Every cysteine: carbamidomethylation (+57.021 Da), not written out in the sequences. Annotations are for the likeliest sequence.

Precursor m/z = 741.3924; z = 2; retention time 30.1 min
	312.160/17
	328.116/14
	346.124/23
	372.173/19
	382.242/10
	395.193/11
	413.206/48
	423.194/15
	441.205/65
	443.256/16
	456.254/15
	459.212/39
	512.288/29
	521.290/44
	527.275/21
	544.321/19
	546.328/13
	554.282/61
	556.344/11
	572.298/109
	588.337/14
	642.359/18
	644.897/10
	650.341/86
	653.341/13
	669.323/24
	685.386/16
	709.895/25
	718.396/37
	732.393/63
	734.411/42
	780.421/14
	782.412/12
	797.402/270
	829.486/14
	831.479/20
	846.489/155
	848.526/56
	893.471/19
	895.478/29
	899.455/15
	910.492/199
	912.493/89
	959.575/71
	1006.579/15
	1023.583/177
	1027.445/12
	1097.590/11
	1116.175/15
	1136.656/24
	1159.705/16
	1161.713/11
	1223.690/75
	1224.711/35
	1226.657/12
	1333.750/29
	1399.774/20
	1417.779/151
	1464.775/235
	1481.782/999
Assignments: b3-H2O at 328.116; b3 at 346.124; b4-H2O at 441.205; int. ESLL at 443.256; b4 at 459.212; y8 2+ at 512.288; y4 at 521.290; b5-H2O at 554.282; b5 at 572.298; y5 at 650.341; b6 at 685.386; prec-H2O 2+ at 732.393; y6 at 797.402; y7-CH4SO at 846.489; y7-NH3 at 893.471; y7 at 910.492; y8-CH4SO at 959.575; y8 at 1023.583; y9 at 1136.656; y10 at 1223.690; prec at 1481.782
Best hit: EESLLLFEAM(ox)RK (0.99)
Theoretical neutral mass: 1480.7596 Da | Error: +7.2 ppm | Share of listed intensity explained: 68% | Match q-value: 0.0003 | Residues the ladder does not order: A9-K12

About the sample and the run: The sample under study is from Mus musculus. Sample details: extract: SDS-PAGE lane, in-gel tryptic digest. Digest: trypsin. The spectra were recorded on timsTOF Pro.